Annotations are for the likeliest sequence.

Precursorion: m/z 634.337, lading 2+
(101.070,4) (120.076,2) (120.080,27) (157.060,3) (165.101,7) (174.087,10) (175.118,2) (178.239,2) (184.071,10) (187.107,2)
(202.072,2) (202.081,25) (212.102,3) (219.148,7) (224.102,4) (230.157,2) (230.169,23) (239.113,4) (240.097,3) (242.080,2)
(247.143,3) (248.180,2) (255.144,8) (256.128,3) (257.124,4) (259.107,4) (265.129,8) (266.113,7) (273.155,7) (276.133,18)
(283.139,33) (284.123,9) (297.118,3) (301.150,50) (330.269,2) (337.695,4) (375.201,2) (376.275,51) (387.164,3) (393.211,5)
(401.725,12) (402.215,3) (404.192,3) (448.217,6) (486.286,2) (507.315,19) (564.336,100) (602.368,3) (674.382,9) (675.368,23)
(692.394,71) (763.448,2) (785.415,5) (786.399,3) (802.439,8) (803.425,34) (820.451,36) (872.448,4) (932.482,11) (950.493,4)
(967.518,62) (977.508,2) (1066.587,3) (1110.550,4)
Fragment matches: 376.275 y1 +K(tmt) | 507.315 y2 +M | 564.336 y3 +G | 692.394 y4 +Q | 820.451 y5 +Q | 967.518 y6 +F | 1066.587 y7 +V | 202.081 b2 +NS | 301.150 b3 +V | 448.217 b4 +F | 674.382 y4-H2O | 675.368 y4-NH3 | 803.425 y5-NH3 | 402.215 y5-NH3^2 | 950.493 y6-NH3 | 184.071 b2-H2O | 283.139 b3-H2O | 284.123 b3-NH3 | 174.087 a2 | 273.155 a3 | 187.107 internal SV | 219.148 internal VF-CO | 247.143 internal VF | 257.124 internal QQ | 276.133 internal FQ | 375.201 internal VFQ | 404.192 internal FQQ | 101.070 immonium Q | 120.080 immonium F | 230.169 whole tag
Putative peptide: NSVFQQGMK(tmt) [secure, 99%]
Modified residues: a TMT 6/10/11-plex tag on K9; Chemical formula: C52[13C]4H91N14[15N]O16S; Matched intensity: 82%; Backbone bonds with an ion: 7 of 8; Observed mass: 1266.659 Da

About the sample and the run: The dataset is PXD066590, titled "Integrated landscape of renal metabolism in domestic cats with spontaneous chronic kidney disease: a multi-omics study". The material is from Felis catus. Experimental condition: material: kidney cortex. Cleaved with trypsin. MS/MS acquired on Orbitrap Fusion Lumos.